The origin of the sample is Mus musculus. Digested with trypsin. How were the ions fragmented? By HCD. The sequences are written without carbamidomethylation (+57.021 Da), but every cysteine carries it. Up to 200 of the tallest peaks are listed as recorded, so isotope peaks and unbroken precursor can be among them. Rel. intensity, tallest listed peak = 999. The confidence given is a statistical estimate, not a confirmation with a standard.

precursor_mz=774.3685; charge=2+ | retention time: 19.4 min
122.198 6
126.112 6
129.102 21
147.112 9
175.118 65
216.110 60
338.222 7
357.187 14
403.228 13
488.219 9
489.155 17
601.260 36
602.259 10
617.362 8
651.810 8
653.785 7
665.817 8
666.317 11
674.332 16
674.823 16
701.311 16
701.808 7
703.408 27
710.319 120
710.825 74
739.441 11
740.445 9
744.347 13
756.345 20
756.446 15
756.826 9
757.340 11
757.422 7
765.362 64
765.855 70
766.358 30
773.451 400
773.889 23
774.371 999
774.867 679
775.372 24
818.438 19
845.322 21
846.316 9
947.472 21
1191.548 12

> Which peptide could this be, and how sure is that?
AEREDEDREASLK
ID confidence: secure

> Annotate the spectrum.
147.112: y1, 703.408: y6, 818.438: y7, 947.472: y8, 1191.548: y10, 674.332: y11^2, 357.187: b3, 601.260: b5, 845.322: b7, 701.311: b12^2, 129.102: y1-18, 665.817: y11-17^2, 765.362: prec-18^2, 765.855: prec-17^2, 774.371: prec^2, 602.259: b5 iso1, 666.317: y11-17^2 iso1, 701.808: b12^2 iso1, 766.358: prec-17^2 iso1, 774.867: prec^2 iso1, 775.372: prec^2 iso2

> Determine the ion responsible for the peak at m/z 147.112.
It is y1 at m/z 147.112: the last residue (K), charge 1+.